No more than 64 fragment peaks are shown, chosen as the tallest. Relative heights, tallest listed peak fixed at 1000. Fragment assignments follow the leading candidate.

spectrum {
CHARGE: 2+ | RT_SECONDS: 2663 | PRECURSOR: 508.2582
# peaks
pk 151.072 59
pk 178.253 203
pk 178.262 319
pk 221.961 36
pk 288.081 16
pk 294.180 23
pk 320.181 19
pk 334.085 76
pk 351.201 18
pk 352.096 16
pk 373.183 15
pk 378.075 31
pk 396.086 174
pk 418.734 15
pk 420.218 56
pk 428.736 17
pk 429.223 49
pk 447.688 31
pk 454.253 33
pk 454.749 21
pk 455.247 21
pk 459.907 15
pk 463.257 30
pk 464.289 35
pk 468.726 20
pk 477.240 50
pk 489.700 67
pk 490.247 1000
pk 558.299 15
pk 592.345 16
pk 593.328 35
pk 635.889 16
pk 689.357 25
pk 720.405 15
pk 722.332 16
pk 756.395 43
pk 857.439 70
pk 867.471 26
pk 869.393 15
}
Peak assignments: 857.439 [y7], 420.218 [y7-H2O++], 429.223 [y7++], 756.395 [y6], 464.289 [y4], 593.328 [y5], 294.180 [y2], 722.332 [b7], 869.393 [b8]
Ranked matches:
1. GTTYEGIFK (90%)
Mods: none
Formula: C47H70N10O15
Theoretical neutral mass: 1014.5022 Da
Mass error: -0.4 ppm
Matched intensity: 12%
Backbone bonds with an ion: 6 of 8
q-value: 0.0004
From protein: Ataxin-2-like protein (ATXN2L, Q8WWM7)
Protein's organism: Homo sapiens
Neutral mass: 1014.502 Da
Stretches of unproven order: G1-T2, G6-I7

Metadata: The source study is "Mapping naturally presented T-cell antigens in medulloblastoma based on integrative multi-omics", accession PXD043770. Sample source (organism): Homo sapiens. Sample details: material: brain tumor tissue; clinical group: medulloblastoma; extract: HLA class I immunoprecipitation (W6/32). No protease digestion was performed before the peptides were measured. Instrument used: Orbitrap Fusion Lumos. Fragmentation used: CID.